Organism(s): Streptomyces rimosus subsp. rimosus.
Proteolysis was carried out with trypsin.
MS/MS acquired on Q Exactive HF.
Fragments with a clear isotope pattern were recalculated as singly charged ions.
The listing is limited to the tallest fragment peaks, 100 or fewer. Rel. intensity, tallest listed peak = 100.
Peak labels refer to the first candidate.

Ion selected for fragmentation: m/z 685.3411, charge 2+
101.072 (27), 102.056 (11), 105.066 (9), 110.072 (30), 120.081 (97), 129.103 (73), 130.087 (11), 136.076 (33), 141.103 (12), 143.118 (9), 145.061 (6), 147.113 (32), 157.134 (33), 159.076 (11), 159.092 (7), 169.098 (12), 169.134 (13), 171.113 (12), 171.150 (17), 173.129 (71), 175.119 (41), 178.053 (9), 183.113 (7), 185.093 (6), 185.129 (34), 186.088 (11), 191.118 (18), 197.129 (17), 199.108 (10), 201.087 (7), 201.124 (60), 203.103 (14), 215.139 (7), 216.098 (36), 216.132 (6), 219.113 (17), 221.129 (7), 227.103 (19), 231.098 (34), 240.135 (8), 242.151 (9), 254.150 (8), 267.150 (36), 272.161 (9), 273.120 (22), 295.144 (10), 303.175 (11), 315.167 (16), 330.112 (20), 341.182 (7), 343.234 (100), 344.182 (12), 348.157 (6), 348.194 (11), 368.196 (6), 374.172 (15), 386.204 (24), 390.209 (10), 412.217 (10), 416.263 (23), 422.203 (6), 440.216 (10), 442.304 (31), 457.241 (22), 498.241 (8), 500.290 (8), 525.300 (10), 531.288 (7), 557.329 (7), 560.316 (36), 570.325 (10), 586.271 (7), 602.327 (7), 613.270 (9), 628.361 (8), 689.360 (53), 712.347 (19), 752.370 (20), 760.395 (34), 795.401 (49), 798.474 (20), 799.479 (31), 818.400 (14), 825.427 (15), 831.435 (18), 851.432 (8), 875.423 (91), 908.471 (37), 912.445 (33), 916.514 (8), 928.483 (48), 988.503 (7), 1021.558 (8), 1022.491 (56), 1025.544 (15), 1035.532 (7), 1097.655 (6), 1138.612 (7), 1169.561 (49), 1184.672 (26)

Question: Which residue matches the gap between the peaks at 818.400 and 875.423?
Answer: Gap of 57.023 observed, consistent with residue mass 57.021 for glycine (G).

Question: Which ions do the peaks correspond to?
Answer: 175.119 y(1); 416.263 y(4); 531.288 y(5); 602.327 y(6); 689.360 y(7); 818.400 y(8); 875.423 y(9); 1022.491 y(10); 1169.561 y(11); 201.124 b(2); 348.194 b(3); 183.113 b(2)-H2O; 173.129 a(2); 242.151 internal-AAV; 102.056 immonium E; 120.081 immonium F

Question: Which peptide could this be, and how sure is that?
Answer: TVFFGESADAAVR, very strong

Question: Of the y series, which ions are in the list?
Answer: y1, y4, y5, y6, y7, y8, y9, y10 and y11.